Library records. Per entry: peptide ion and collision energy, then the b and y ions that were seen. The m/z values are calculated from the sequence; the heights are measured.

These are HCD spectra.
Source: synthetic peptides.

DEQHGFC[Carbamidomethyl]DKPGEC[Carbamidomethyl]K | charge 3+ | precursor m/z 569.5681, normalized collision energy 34
147.11; 10 [y1] / 245.08; 13 [b2] / 295.63; 22 [y5++] / 307.14; 31 [y2] / 359.68; 7 [y6++]
373.14; 4 [b3] / 436.19; 3 [y3] / 493.21; 15 [y4] / 497.21; 8 [y8++] / 510.19; 10 [b4]
567.22; 8 [b5] / 570.74; 5 [y9++] / 590.26; 100 [y5] / 599.26; 24 [y10++] / 667.78; 34 [y11++]
700.78; 5 [b12++] / 714.28; 15 [b6] / 718.36; 7 [y6] / 731.81; 4 [y12++] / 780.80; 2 [b13++]
833.38; 5 [y7] / 874.31; 8 [b7] / 989.34; 19 [b8] / 993.41; 4 [y8] / 1117.44; 3 [b9]
1197.50; 3 [y10]

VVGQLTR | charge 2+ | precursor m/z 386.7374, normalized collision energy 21
175.12; 1 [y1] / 199.14; 24 [b2] / 256.17; 1 [b3] / 259.16; 1 [y4++] / 276.17; 2 [y2]
287.67; 1 [y5++] / 337.20; 4 [y6++] / 384.22; 1 [b4] / 389.25; 4 [y3] / 497.31; 1 [b5]
517.31; 3 [y4] / 574.33; 100 [y5] / 598.36; 1 [b6] / 673.40; 13 [y6]

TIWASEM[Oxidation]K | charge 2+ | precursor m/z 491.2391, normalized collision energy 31
147.11; 38 [y1] / 215.14; 38 [b2] / 294.15; 14 [y2] / 384.17; 16 [y6++] / 401.22; 4 [b3]
440.72; 4 [y7++] / 472.26; 8 [b4] / 510.22; 22 [y4] / 581.26; 34 [y5] / 767.34; 100 [y6]

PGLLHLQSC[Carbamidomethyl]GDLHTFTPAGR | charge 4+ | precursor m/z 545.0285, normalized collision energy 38
155.08; 42 [b2] / 175.12; 50 [y1] / 200.62; 8 [y4++] / 259.66; 27 [b5++] / 268.17; 37 [b3]
303.18; 9 [y3] / 380.23; 8 [b7++] / 381.25; 14 [b4] / 400.23; 73 [y4] / 443.73; 18 [y8++]
501.28; 35 [y5] / 518.31; 30 [b5] / 589.78; 29 [b11++] / 631.39; 16 [b6] / 648.35; 70 [y6]
666.31; 9 [y12++] / 709.83; 8 [y13++] / 749.39; 100 [y7] / 886.45; 20 [y8] / 1178.56; 9 [b11]

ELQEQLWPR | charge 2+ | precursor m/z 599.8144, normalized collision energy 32
175.12; 14 [y1] / 243.13; 6 [b2] / 272.17; 100 [y2] / 371.19; 8 [b3] / 458.25; 59 [y3]
478.75; 2 [y7++] / 500.24; 3 [b4] / 535.29; 1 [y8++] / 571.34; 36 [y4] / 628.29; 2 [b5]
699.39; 38 [y5] / 741.38; 3 [b6] / 828.44; 61 [y6] / 927.46; 1 [b7] / 956.49; 44 [y7]
1024.51; 1 [b8] / 1069.58; 1 [y8]

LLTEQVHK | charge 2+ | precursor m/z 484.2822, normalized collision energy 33
147.11; 17 [y1] / 227.18; 24 [b2] / 284.17; 32 [y2] / 328.22; 3 [b3] / 371.20; 16 [y6++]
383.24; 8 [y3] / 427.74; 14 [y7++] / 457.27; 1 [b4] / 511.30; 10 [y4] / 640.34; 15 [y5]
741.39; 100 [y6] / 821.45; 2 [b7] / 854.47; 19 [y7]

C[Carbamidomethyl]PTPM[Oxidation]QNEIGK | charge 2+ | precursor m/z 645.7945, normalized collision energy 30
147.11; 58 [y1] / 204.13; 65 [y2] / 258.09; 39 [b2] / 317.22; 17 [y3] / 359.14; 95 [b3]
466.73; 65 [y8++] / 517.25; 62 [y9++] / 565.78; 10 [y10++] / 932.45; 100 [y8] / 974.37; 15 [b8]
1033.50; 35 [y9] / 1144.48; 9 [b10]

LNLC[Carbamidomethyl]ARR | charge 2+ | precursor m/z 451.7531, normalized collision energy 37
175.12; 100 [y1] / 228.13; 87 [b2] / 281.65; 6 [y4++] / 331.22; 3 [y2] / 338.19; 26 [y5++]
341.22; 12 [b3] / 395.21; 46 [y6++] / 402.26; 8 [y3] / 501.25; 9 [b4] / 562.29; 21 [y4]
675.37; 14 [y5] / 728.39; 10 [b6] / 789.41; 12 [y6]